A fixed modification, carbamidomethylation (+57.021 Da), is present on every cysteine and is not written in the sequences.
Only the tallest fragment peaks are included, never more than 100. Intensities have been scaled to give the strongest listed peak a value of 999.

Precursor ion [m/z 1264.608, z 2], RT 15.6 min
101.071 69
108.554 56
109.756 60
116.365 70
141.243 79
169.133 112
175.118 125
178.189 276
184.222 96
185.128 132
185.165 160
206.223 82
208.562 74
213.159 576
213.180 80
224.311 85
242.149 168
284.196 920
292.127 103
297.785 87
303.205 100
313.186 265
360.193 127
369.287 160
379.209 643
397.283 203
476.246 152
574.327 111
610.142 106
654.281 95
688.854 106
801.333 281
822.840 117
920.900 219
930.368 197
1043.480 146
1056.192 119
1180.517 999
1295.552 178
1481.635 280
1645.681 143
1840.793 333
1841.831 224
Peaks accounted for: 175.118 y1+ +R, 379.209 y3+ +GF, 801.333 y6+ +FCD, 930.368 y7+ +E, 1043.480 y8+ +L, 1180.517 y9+ +H, 1295.552 y10+ +D, 1481.635 y11+ +W, 822.840 y12++ +Y, 1840.793 y14+ +PV, 920.900 y14++, 213.159 b2+ +VI, 284.196 b3+ +A, 397.283 b4+ +L, 185.165 a2+, 369.287 a4+, 185.128 int IA, 242.149 int LQ, 292.127 int QY, 313.186 int ALQ, 360.193 int YPV, 476.246 int ALQY, 101.071 imm Q
Sequences that fit:
- VIALQYPVYWDHLEFCDGFR	almost certain, 99%
PTMs: only the fixed ones; Elemental formula: C120H166N28O31S; Explained intensity: 75%; Bond coverage: 13 of 19; Observed mass: 2527.201 Da; Order taken from the database: V1-I2, Q5-Y6, P7-V8, F15-D17, G18-F19

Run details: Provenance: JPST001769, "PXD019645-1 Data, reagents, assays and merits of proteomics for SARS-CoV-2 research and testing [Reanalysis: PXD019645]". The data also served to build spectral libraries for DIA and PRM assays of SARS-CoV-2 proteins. The digesting enzyme was trypsin. Tandem mass spectra were obtained on Orbitrap Fusion Lumos.